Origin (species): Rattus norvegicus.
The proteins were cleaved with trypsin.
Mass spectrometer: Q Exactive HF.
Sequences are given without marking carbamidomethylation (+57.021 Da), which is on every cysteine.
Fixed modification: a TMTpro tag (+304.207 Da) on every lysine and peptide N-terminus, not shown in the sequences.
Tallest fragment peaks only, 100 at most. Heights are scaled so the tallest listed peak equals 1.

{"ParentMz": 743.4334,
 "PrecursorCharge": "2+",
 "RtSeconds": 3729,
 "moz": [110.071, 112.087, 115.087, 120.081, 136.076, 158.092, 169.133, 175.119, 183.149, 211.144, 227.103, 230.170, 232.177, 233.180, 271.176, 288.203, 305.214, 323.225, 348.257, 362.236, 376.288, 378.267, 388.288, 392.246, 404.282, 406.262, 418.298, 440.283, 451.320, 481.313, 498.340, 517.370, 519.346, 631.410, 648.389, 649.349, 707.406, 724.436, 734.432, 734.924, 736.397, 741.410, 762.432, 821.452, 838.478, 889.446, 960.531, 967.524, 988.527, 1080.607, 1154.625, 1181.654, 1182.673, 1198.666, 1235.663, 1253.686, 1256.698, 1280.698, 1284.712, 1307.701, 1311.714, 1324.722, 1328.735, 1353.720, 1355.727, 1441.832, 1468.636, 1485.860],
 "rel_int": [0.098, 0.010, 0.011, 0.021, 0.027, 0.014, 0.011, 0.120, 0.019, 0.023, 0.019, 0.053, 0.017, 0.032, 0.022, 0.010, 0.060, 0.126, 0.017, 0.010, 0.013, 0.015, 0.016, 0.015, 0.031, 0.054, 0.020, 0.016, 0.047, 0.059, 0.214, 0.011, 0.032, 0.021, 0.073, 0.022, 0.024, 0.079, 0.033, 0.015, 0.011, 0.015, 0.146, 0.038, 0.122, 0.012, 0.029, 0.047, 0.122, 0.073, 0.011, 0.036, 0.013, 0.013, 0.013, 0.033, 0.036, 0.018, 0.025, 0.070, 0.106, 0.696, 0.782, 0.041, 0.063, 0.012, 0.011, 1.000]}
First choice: TLENPEPLLR
Assignment confidence: almost certain, 99%
Monoisotopic mass: 1484.8523 Da | Precursor mass error: -0.1 ppm | Intensity explained: 47% | Backbone bonds with an ion: 7 of 9 | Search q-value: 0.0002 | Order taken from the database: P5-E6, P7-L8
Annotated peaks:
- y1, 175.119
- y2, 288.203
- y4, 498.340
- y6, 724.436
- y7, 838.478
- y8, 967.524
- y9, 1080.607
- b1, 406.262
- b2, 519.346
- b3, 648.389
- b4, 762.432
- b6, 988.527
- b8, 1198.666
- y1-NH3, 158.092
- y2-NH3, 271.176
- y4-NH3, 481.313
- y6-NH3, 707.406
- y7-NH3, 821.452
- a1, 378.267
- a6, 960.531
- parent-H2O 2+, 734.432
- parent-NH3 2+, 734.924
- parent, 1485.860
- immonium R-NH3, 112.087
- whole tag, 305.214